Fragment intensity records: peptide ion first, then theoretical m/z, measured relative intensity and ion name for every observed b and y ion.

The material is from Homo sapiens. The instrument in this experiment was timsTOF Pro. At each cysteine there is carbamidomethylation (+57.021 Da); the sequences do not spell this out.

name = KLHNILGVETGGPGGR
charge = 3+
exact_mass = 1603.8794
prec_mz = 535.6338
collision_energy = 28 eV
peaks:
289.162:76% (y3)
379.245:84% (b3)
386.215:69% (y4)
443.236:33% (y5)
493.288:98% (b4)
500.258:93% (y6)
500.265:75% (y11^2)
601.305:61% (y7)
606.372:58% (b5)
682.357:96% (y14^2)
719.456:100% (b6)
730.348:49% (y8)
776.478:47% (b7)
829.416:30% (y9)
875.546:61% (b8)
886.438:53% (y10)
//

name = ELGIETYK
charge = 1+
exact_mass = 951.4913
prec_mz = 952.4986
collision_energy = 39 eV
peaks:
300.155:52% (b3)
540.266:74% (y4)
542.282:89% (b5)
653.350:100% (y5)
710.372:81% (y6)
823.456:68% (y7)
//

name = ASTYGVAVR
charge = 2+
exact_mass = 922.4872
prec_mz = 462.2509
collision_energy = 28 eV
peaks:
345.224:33% (y3)
444.293:73% (y4)
480.209:44% (b5)
501.314:33% (y5)
579.277:28% (b6)
664.378:83% (y6)
765.425:100% (y7)
852.457:4% (y8)
//

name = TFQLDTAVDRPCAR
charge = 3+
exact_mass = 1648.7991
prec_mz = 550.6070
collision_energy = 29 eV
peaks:
330.174:41% (y5^2)
437.222:32% (y7^2)
472.740:29% (y8^2)
503.239:30% (y4)
523.264:36% (y9^2)
580.777:44% (y10^2)
637.320:100% (y11^2)
659.341:26% (y5)
701.349:31% (y12^2)
702.832:25% (b12^2)
774.883:16% (y13^2)
777.378:50% (b7)
944.473:23% (y8)
//